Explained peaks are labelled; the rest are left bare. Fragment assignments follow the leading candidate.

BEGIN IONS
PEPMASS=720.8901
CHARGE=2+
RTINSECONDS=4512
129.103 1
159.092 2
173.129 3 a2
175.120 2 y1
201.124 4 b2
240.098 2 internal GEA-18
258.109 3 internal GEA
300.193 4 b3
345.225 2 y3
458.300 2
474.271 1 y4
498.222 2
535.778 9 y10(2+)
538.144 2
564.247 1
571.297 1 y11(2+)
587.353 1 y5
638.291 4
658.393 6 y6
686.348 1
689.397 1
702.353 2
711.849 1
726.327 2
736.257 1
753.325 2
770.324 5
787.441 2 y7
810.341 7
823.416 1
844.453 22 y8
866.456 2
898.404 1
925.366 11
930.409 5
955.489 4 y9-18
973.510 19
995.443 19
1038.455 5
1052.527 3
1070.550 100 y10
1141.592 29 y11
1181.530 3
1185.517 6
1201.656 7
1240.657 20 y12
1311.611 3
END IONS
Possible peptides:
- TVVAPEGEALEVAR | 99%
PTMs: none; Elemental formula: C62H105N17O22; Theoretical neutral mass: 1439.7620 Da; Error: +2.5 ppm; Intensity explained: 64%; Observed mass: 1439.766 Da

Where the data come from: Organisms in this study: Homo sapiens and Toxoplasma gondii RH. Experimental condition: strain: RH AP2XII-1 mAID / AP2XI-2 mAID; material: infected human foreskin fibroblast cells; genotype: AP2XII-1 and AP2XI-2 conditional double knockdown (auxin-inducible degron); treatment: indole-3-acetic acid (AP2 depletion); time: 48 h; medium: DMEM with 10% fetal bovine serum. Protease for the digest: trypsin. The mass spectrometer used for acquisition was Q Exactive HF.